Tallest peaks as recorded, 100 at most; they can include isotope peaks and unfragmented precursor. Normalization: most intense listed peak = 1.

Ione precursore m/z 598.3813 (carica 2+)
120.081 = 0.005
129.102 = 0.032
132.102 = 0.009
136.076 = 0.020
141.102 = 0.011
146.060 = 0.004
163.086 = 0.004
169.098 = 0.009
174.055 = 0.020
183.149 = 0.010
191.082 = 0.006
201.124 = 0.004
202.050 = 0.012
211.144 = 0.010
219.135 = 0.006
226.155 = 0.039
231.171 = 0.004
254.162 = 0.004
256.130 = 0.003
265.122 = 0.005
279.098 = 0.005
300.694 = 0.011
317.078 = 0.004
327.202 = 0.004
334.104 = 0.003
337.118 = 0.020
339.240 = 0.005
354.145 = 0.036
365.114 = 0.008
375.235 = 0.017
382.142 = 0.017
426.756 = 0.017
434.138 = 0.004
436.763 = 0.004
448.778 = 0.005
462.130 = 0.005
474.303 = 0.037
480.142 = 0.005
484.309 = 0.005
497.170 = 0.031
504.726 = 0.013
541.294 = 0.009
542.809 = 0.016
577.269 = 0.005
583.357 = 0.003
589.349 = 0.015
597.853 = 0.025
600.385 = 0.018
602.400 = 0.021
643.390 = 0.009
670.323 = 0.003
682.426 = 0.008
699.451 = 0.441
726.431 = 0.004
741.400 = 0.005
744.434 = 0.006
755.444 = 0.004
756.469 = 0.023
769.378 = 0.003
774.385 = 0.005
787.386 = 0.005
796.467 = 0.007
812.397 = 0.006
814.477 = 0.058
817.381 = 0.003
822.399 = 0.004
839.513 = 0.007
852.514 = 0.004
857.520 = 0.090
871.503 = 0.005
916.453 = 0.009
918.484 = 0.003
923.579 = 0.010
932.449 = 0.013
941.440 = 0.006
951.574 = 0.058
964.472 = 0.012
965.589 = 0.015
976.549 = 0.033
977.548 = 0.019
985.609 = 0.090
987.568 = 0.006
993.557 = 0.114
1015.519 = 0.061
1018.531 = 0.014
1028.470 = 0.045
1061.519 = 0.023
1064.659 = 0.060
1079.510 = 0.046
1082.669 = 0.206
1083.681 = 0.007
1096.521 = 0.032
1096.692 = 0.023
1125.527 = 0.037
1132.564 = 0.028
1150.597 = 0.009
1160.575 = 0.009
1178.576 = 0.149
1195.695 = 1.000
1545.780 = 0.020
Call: IPKTINRAAVL
Estimated probability: 0.99
Precursor error: +2.7 ppm
Protein match: Dipeptidyl peptidase 8 (DPP8, Q6V1X1)
Location: 118-128
Species: Homo sapiens
Observed mass: 1194.748 Da
Marked peaks:
| m/z | ion |
|---|---|
| 132.102 | y1 |
| 231.171 | y2 |
| 643.390 | y6 |
| 756.469 | y7 |
| 857.520 | y8 |
| 985.609 | y9 |
| 1082.669 | y10 |
| 211.144 | b2 |
| 339.240 | b3 |
| 965.589 | b9 |
| 1064.659 | b10 |
| 839.513 | y8-H2O |
| 484.309 | y9-H2O++ |
| 183.149 | a2 |
| 1083.681 | y10 iso1 |

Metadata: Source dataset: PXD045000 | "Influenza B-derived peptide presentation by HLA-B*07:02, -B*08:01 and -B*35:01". The sample was prepared from Homo sapiens. Experimental condition: strain: C1R.B*07:02; material: B-lymphoblastoid cells; genotype: transfected with HLA-B*07:02; treatment: uninfected; extract: HLA class I peptides immunopurified with W6/32 antibody; fraction: pool 6. The peptides were not produced by a protease digestion step. Source instrument: Q Exactive.